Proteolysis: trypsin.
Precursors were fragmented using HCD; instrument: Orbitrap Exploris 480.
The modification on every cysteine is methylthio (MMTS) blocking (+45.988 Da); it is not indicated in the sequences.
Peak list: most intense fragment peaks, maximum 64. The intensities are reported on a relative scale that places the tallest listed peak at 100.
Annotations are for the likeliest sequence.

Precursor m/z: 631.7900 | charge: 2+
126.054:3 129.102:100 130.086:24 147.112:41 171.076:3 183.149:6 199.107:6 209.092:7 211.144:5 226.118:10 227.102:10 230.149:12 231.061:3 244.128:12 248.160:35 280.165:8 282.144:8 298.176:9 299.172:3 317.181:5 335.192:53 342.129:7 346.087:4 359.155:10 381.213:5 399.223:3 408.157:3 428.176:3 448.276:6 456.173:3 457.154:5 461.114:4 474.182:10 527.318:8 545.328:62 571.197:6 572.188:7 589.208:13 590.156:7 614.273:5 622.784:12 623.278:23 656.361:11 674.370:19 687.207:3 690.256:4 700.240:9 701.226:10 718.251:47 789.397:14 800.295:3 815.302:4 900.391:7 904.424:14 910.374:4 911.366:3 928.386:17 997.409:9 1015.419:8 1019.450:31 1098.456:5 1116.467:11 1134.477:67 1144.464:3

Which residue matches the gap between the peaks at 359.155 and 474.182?
The residue matching the gap of 115.027 is aspartate (D), residue mass 115.027.

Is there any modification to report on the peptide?
None to report.

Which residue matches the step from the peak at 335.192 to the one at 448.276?
Here the gap is 113.084, a match for leucine or isoleucine (L/I) with its residue mass of 113.084.

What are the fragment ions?
y1 +K 147.112; y2 +T 248.160; y3 +S 335.192; y4 +L 448.276; y5 +P 545.328; y6 +E 674.370; y7 +D 789.397; y8 +D 904.424; y9 +D 1019.450; y10 +D 1134.477; b2 +KD 244.128; b3 +D 359.155; b4 +D 474.182; b5 +D 589.208; b6 +E 718.251; b7 +P 815.302; b7^2 408.157; b8 +L 928.386; b9 +S 1015.419; b10 +T 1116.467; y1-H2O 129.102; y1-NH3 130.086; y2-H2O 230.149; y3-H2O 317.181; y5-H2O 527.318; y6-H2O 656.361; b2-H2O 226.118; b2-NH3 227.102; b3-NH3 342.129; b4-H2O 456.173; b4-NH3 457.154; b5-H2O 571.197; b5-NH3 572.188; b6-H2O 700.240; b6-NH3 701.226; b8-H2O 910.374; b8-NH3 911.366; b9-H2O 997.409; b10-H2O 1098.456; a6 690.256; a8 900.391; precursor-H2O^2 622.784; precursor-NH3^2 623.278; int. PL-CO 183.149; int. PL 211.144; int. DD 231.061; int. PLS-H2O 280.165; int. PLS 298.176; int. DDD 346.087; int. PLST 399.223; int. DDDD 461.114

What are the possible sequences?
1. KDDDDEPLSTK: almost certain

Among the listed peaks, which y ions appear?
y1, y2, y3, y4, y5, y6, y7, y8, y9 and y10.

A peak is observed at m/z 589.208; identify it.
m/z 589.208 is b5: the first 5 residues (KDDDD), charge 1+.

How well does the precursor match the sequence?
The theoretical value, m/z 631.7910, yields a relative error of -1.5 ppm.